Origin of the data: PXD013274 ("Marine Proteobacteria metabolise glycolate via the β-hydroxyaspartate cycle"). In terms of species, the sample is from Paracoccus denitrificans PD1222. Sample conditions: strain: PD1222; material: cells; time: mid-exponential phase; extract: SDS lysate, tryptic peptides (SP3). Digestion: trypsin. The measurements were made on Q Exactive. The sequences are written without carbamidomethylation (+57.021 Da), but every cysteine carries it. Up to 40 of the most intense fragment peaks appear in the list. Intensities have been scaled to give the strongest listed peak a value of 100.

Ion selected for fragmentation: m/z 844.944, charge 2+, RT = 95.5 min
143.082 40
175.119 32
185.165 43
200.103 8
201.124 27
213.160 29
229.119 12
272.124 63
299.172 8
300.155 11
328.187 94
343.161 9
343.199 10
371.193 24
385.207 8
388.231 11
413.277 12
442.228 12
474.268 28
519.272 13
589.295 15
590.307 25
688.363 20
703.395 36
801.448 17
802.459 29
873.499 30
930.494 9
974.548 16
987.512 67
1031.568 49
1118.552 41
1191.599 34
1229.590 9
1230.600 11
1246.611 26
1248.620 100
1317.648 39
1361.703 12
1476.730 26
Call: IVDIGCGTAVLAMAAAR, 0.99
PTMs: only the fixed ones; Chemical formula: C71H125N21O22S2; Calculated monoisotopic mass: 1687.8749 Da; Bonds covered: 13 of 16; Precursor neutral mass: 1687.873 Da
Peak labels:
143.082 40 unassigned
175.119 32 y1
185.165 43 a2
200.103 8 unassigned
201.124 27 int(DI-CO)
213.160 29 b2
229.119 12 int(DI)
272.124 63 unassigned
299.172 8 unassigned
300.155 11 unassigned
328.187 94 b3
343.161 9 unassigned
343.199 10 unassigned
371.193 24 unassigned
385.207 8 int(VDIG)
388.231 11 y4
413.277 12 unassigned
442.228 12 unassigned
474.268 28 unassigned
519.272 13 y5
589.295 15 unassigned
590.307 25 y6
688.363 20 unassigned
703.395 36 y7
801.448 17 unassigned
802.459 29 y8
873.499 30 y9
930.494 9 unassigned
974.548 16 y10
987.512 67 unassigned
1031.568 49 y11
1118.552 41 unassigned
1191.599 34 y12
1229.590 9 unassigned
1230.600 11 y13-H2O
1246.611 26 unassigned
1248.620 100 y13
1317.648 39 unassigned
1361.703 12 y14
1476.730 26 y15
Apparently also in the isolation window: AAEVAQMGEIVDALDR/2 at m/z 844.42, with b2 143.082, b3 272.124, b4 371.193, b5 442.228, y4 474.268, y5 589.295, y6 688.363, y7 801.448, y8 930.494, y9 987.512, y10 1118.552, y11 1246.611, y12 1317.648